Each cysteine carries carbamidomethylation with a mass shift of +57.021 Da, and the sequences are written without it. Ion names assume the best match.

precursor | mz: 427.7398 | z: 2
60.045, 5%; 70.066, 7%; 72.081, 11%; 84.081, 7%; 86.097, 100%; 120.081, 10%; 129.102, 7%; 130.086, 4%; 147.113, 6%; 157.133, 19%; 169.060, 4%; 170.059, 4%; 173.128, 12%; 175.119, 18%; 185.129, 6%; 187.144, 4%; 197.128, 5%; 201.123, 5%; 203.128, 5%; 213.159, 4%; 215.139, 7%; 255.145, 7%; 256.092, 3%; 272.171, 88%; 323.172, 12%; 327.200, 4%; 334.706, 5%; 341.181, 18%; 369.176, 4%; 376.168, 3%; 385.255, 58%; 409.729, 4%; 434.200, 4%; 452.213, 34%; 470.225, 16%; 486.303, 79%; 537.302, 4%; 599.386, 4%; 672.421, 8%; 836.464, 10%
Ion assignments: 175.119 -> y1 | 272.171 -> y2 | 385.255 -> y3 | 486.303 -> y4 | 599.386 -> y5 | 169.060 -> b2 | 256.092 -> b3 | 369.176 -> b4 | 470.225 -> b5 | 255.145 -> y2-17 | 334.706 -> y6-18(2+) | 452.213 -> b5-18 | 341.181 -> a4 | 173.128 -> int SL-28 | 187.144 -> int LT-28 | 197.128 -> int LT-18 | 201.123 -> int SL | 215.139 -> int LT | 60.045 -> immonium S | 70.066 -> immonium P | 86.097 -> immonium L/I
Top candidate: [Gln->pyro-Glu]-QGSLTLPR, 99%
Modifications: cyclisation to pyroglutamate on the N-terminus | Calculated mass: 853.4658 Da | Intensity explained: 79% | Bonds covered: 6 of 7 | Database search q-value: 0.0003 | Measured neutral mass: 853.465 Da

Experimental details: Taxon: Arabidopsis thaliana. Sample conditions: strain: Col-0; material: root; treatment: biotin 150 µM, 1 h; extract: streptavidin pull-down of biotinylated proteins. Protein digestion was performed with trypsin. Measurements were performed with Q Exactive HF as the instrument. These are deconvoluted peaks, so an ion of higher charge, the precursor included, can appear at its 1+ m/z.